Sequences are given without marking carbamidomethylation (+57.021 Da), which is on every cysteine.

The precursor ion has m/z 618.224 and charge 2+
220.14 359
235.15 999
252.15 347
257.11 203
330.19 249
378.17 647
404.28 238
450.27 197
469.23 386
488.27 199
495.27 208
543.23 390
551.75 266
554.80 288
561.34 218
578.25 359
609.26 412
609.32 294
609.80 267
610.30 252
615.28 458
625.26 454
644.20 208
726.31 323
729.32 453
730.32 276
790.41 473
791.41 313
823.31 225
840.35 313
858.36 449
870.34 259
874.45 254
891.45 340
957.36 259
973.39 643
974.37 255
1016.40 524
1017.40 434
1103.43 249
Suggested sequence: DFDENHEESN
Confidence in the match: confident
PTMs: none | Formula: C49H66N14O24 | Protein match: Low-affinity glucose transporter HXT4 (HXT4, P32467) | Taxon: Saccharomyces cerevisiae | Neutral mass: 1234.433 Da | Peptide ends: one end was not made by the enzyme
Labelled peaks:
m/z 220.14: y2
m/z 235.15: a2
m/z 378.17: b3
m/z 551.75: y9-H2O++
m/z 609.26: parent-H2O++
m/z 615.28: y5
m/z 729.32: y6
m/z 730.32: y6 M+1
m/z 858.36: y7
m/z 870.34: b7-NH3
m/z 973.39: y8
m/z 974.37: y8 M+1
m/z 1016.40: b8
m/z 1103.43: b9

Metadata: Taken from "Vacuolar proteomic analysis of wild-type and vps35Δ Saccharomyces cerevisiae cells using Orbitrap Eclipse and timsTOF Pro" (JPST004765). Taxonomy: Saccharomyces cerevisiae. Recorded for this sample: strain: BY4741; material: isolated vacuoles; genotype: vps35 deletion; time: stationary phase. Protease for the digest: trypsin. Expect fragment mass errors of up to 0.5 m/z.